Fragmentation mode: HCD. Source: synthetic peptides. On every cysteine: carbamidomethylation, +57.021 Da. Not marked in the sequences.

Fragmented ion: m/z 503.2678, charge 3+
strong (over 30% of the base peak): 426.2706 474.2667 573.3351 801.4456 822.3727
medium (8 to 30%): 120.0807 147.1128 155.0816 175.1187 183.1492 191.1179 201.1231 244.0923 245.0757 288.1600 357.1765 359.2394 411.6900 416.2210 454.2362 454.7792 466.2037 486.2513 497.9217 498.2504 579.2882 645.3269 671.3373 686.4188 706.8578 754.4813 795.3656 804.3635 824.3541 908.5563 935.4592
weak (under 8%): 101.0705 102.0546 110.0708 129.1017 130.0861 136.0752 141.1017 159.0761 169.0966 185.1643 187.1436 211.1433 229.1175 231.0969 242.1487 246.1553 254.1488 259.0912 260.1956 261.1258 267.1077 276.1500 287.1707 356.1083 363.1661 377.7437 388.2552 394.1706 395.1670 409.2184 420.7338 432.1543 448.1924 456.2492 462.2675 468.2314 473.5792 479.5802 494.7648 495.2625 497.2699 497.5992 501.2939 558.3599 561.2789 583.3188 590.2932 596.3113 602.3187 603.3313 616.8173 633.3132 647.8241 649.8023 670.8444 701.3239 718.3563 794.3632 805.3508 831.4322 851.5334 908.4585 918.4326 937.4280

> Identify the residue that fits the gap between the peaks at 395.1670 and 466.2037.
Here the gap is 71.0367, a match for alanine (A) with its residue mass of 71.0371.

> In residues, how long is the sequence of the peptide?
It contains 13 residues.

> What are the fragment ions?
y1 = 175.1187, y2 = 246.1553, y3 = 359.2394, y4 = 474.2667, y5 = 573.3351, y5^2 = 287.1707, y6 = 686.4188, y7 = 801.4456, b2 = 267.1077, b3 = 395.1670, b4 = 466.2037, b5 = 579.2882, b7 = 822.3727, b7^2 = 411.6900, b8 = 935.4592, b8^2 = 468.2314, b4-18 = 448.1924, b5-18 = 561.2789, b7-18 = 804.3635, b7-17 = 805.3508, b8-17 = 918.4326, a1 = 102.0546, internal DL-28 = 201.1231, internal DL = 229.1175, internal LQ = 242.1487, internal QD = 244.0923, internal LQD = 357.1765, Imm-Q = 101.0705, Imm-H = 110.0708

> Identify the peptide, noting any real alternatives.
EHQALQDLVDLAR
Confidence: 0.99
Could also be: nothing close

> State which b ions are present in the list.
b2, b3, b4, b5, b7 and b8.

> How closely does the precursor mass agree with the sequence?
Using the theoretical m/z of 503.2670, one obtains an error of +1.7 ppm.

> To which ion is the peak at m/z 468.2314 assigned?
The peak at m/z 468.2314 is assigned to b8^2, which represents the first 8 residues (EHQALQDL), charge 2+.